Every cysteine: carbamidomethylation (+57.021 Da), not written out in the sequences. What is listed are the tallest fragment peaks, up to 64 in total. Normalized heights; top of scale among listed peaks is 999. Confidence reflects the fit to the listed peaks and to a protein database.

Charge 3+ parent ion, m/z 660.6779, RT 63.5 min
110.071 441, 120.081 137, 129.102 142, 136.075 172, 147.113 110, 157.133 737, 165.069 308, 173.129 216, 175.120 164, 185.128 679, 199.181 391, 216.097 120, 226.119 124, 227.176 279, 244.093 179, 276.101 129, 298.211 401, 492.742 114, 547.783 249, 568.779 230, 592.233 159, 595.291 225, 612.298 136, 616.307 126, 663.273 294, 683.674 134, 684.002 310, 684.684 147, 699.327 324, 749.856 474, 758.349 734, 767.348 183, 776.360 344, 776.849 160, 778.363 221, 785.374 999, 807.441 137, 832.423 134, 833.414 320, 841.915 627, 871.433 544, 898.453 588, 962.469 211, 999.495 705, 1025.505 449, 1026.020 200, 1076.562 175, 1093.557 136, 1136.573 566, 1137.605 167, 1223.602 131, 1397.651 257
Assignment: AILLATSSSHQIYTMSTR (almost certain, 99%)
Share of listed intensity explained: 68%
Taxon: Toxoplasma gondii
Measured neutral mass: 1979.012 Da
Order not fixed by the main ion series: A1-I2, T14-T17
Fragment ions:
110.07  imm(H)
136.08  imm(Y)
157.13  a2
175.12  y1
185.13  b2
199.18  int(IL-CO)
227.18  int(IL)
298.21  b3
568.78  y9++
595.29  y5
612.30  y10++
699.33  y12++
749.86  y13++
758.35  y6
776.36  y14-H2O++
776.85  y14-NH3++
785.37  y14++
833.41  y15-NH3++
841.92  y15++
871.43  y7
898.45  y16++
999.50  y8
1136.57  y9
1223.60  y10
1397.65  y12

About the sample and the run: The material is from Toxoplasma gondii ME49. Cleaved with trypsin. Acquisition was done on Orbitrap Eclipse.